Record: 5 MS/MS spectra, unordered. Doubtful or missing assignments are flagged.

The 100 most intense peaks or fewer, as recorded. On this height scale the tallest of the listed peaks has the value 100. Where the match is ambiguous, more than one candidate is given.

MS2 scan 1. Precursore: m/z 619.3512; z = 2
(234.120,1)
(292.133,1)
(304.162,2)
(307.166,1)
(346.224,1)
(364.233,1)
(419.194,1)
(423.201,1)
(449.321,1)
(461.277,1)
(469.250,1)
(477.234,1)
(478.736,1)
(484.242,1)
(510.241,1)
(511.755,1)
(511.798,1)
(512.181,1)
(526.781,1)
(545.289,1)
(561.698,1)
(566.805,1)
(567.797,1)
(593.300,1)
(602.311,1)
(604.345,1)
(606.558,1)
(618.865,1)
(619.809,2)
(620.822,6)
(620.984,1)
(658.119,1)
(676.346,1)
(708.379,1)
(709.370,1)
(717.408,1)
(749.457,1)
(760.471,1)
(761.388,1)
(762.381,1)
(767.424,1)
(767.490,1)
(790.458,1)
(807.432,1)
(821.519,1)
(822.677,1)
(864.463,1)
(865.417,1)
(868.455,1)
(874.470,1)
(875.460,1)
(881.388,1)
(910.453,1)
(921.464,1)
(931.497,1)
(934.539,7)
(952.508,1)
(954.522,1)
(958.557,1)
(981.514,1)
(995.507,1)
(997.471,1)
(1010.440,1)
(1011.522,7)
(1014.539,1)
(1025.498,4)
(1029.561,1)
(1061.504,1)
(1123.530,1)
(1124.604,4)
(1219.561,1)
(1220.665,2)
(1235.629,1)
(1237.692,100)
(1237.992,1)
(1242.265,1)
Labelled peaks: [(304.162, "y_2"), (346.224, "b_5++"), (364.233, "b_3"), (419.194, "y_3"), (761.388, "y_5"), (874.470, "y_6"), (934.539, "b_7"), (1011.522, "y_7"), (1124.604, "y_8"), (1237.692, "prec")]
Proposed sequence: ILHIK[hydroxyisobutyryl]QDER
Assignment confidence: 35%
Could also be: LLEHALKEER [20%]
The evidence is split between these peptides.

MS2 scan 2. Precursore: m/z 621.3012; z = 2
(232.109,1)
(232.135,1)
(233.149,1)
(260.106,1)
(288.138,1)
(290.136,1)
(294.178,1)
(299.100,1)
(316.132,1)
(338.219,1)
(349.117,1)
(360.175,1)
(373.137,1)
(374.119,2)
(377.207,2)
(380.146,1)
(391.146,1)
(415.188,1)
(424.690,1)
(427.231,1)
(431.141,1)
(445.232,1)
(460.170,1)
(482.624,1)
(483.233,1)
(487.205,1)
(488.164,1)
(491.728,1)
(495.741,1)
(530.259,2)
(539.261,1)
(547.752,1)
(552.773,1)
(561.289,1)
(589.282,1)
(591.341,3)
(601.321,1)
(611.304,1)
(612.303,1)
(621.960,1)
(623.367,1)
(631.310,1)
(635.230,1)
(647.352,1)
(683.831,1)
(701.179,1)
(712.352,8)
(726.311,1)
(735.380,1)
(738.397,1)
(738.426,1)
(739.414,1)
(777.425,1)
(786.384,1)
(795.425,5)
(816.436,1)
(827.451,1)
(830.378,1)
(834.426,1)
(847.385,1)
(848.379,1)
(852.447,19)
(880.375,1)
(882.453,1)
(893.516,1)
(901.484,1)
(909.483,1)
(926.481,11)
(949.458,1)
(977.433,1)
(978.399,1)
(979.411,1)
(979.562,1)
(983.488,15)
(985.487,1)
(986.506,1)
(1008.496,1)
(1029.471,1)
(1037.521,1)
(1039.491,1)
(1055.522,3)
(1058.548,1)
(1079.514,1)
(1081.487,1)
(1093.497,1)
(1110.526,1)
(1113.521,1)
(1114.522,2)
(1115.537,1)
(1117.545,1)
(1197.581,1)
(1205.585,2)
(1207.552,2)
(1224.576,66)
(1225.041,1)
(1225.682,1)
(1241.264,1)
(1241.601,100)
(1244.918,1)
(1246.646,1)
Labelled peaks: [(288.138, "a_2"), (294.178, "y_2"), (316.132, "b_2"), (415.188, "b_6-H2O++"), (530.259, "b_3"), (611.304, "y_5"), (612.303, "prec-H2O++"), (631.310, "b_4"), (712.352, "y_6"), (847.385, "b_6"), (926.481, "y_7"), (1037.521, "y_8-H2O"), (1055.522, "y_8"), (1241.601, "prec")]
Proposed sequence: WEK[hydroxyisobutyryl]TSETFK
Assignment confidence: 40%
Could also be: none close

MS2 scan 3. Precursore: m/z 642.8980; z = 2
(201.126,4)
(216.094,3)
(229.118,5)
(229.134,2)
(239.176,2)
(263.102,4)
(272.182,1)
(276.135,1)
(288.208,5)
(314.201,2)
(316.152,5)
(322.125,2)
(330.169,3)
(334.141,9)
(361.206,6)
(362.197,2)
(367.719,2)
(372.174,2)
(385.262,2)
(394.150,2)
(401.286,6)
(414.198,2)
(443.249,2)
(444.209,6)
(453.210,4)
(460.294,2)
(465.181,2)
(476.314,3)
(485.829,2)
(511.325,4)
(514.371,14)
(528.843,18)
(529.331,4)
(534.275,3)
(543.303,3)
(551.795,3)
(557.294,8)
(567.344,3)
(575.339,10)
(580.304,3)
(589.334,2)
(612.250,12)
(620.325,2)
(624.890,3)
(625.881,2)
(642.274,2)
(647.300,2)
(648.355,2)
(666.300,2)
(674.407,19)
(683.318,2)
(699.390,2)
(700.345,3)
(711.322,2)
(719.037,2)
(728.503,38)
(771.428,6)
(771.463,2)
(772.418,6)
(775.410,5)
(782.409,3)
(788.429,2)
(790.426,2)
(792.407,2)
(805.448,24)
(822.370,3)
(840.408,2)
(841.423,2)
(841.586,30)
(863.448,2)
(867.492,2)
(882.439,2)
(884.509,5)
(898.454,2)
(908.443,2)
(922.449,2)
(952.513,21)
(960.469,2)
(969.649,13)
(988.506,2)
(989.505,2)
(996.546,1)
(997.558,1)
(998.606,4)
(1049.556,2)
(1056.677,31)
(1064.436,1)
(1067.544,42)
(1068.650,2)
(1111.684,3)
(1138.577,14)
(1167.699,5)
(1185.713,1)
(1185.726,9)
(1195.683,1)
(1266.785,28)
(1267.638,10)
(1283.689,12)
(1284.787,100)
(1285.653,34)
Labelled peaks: [(201.126, "a_2"), (229.118, "b_2"), (316.152, "b_3"), (401.286, "y_3"), (444.209, "b_4"), (514.371, "y_4"), (528.843, "y_8++"), (557.294, "b_5"), (728.503, "y_5"), (771.428, "b_6"), (841.586, "y_6"), (867.492, "b_7-NH3"), (884.509, "b_7"), (969.649, "y_7"), (1056.677, "y_8"), (1167.699, "y_9-H2O"), (1185.726, "y_9"), (1284.787, "prec")]
Proposed sequence: VESQLK[hydroxyisobutyryl]ILIR
Assignment confidence: 90%
Could also be: none close

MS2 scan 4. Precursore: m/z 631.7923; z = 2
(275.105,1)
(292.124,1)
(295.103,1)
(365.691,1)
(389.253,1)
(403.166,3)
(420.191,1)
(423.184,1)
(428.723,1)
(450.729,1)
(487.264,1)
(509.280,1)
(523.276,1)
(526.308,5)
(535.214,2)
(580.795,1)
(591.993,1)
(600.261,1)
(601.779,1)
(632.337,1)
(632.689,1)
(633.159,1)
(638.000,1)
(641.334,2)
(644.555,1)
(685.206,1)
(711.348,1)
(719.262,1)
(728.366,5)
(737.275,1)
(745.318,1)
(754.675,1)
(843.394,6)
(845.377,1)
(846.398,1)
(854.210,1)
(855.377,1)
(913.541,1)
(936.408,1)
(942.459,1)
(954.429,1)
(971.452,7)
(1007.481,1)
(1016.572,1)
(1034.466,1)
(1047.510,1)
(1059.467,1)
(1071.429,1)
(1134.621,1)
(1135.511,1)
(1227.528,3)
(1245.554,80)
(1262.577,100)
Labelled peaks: [(275.105, "b_2-NH3"), (389.253, "y_2"), (420.191, "b_3"), (509.280, "y_3-NH3"), (526.308, "y_3"), (535.214, "b_4"), (641.334, "y_4"), (719.262, "b_6-H2O"), (728.366, "y_5"), (737.275, "b_6"), (843.394, "y_6"), (954.429, "y_7-NH3"), (971.452, "y_7"), (1071.429, "b_8-NH3"), (1262.577, "prec")]
Proposed sequence: QYQDSDHK[hydroxyisobutyryl]R
Assignment confidence: 90%
Could also be: none close

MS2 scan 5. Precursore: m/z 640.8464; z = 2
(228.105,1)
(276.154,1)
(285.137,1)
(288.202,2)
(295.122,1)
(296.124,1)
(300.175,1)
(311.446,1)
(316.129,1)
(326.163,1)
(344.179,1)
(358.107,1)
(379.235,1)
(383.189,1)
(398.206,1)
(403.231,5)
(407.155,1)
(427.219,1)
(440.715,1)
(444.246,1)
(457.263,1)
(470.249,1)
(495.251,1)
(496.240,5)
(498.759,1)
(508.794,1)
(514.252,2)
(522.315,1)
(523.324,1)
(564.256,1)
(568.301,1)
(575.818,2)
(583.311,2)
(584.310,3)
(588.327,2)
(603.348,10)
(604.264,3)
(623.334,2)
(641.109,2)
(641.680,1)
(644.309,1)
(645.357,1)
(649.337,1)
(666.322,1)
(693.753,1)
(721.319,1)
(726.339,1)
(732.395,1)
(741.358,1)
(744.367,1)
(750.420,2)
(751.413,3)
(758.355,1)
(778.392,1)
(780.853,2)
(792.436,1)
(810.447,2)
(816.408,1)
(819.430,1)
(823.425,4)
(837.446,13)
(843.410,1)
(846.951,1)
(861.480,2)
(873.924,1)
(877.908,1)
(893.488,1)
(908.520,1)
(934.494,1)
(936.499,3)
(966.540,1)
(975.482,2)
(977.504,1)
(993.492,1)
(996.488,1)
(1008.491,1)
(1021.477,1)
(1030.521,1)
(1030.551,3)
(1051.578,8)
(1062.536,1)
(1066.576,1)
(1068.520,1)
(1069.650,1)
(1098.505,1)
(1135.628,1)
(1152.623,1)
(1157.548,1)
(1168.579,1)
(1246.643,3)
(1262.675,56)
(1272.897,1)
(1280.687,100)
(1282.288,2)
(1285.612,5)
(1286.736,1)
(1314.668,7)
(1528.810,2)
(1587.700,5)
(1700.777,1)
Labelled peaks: [(288.202, "y_2"), (403.231, "y_3"), (427.219, "b_3-NH3"), (444.246, "b_3"), (514.252, "b_4-NH3"), (568.301, "y_9-NH3++"), (603.348, "y_5"), (732.395, "y_6-H2O"), (750.420, "y_6"), (819.430, "y_7-H2O"), (837.446, "y_7"), (975.482, "b_8-H2O"), (993.492, "b_8"), (1051.578, "y_8"), (1152.623, "y_9"), (1280.687, "prec")]
Proposed sequence: QTK[hydroxyisobutyryl]SFTVDIR
Assignment confidence: 90%
Could also be: none close

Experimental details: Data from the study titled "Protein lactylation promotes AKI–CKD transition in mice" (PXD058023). The origin of the sample is Mus musculus. The proteins underwent trypsin digestion. The mass spectrometer was timsTOF Pro. Peaks come from MaxQuant's processed lists, in which most multiply charged fragments are given as 1+.